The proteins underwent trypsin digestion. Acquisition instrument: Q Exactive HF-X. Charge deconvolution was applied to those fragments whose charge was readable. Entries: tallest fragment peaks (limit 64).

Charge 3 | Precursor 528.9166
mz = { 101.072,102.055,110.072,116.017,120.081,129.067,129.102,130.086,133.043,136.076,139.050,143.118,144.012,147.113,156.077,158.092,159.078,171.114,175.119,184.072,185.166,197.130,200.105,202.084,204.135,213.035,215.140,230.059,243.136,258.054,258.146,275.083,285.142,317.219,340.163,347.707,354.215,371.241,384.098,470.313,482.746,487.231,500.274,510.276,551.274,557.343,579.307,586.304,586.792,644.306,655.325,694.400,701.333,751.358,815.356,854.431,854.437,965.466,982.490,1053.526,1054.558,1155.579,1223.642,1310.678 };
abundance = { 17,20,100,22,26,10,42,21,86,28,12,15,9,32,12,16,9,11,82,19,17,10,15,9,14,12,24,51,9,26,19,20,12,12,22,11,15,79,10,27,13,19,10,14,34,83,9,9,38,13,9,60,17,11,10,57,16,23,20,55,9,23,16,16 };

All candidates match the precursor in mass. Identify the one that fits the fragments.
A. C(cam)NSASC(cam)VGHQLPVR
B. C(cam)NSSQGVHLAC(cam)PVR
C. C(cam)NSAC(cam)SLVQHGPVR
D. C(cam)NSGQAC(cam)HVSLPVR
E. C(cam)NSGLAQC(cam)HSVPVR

(E)

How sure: very high, 99%
Explained peaks: 110.072 = H immonium, 133.043 = a1, 557.343 = y5, 175.119 = y1, 371.241 = y3, 694.400 = y6, 854.431 = y7, 1053.526 = y9, 470.313 = y4, 258.054 = b2-NH3, 965.466 = y8-NH3, 982.490 = y8, 275.083 = b2, 258.146 = int SGL, 184.072 = int NS-H2O, 101.072 = Q immonium, 1223.642 = y11, 1310.678 = y12, 158.092 = y1-NH3, 354.215 = y3-NH3, 143.118 = int GL-CO, 200.105 = int AQ, 482.746 = y8-H2O^2, 171.114 = int GL, 347.707 = y6^2, 197.130 = int VP, 202.084 = int NS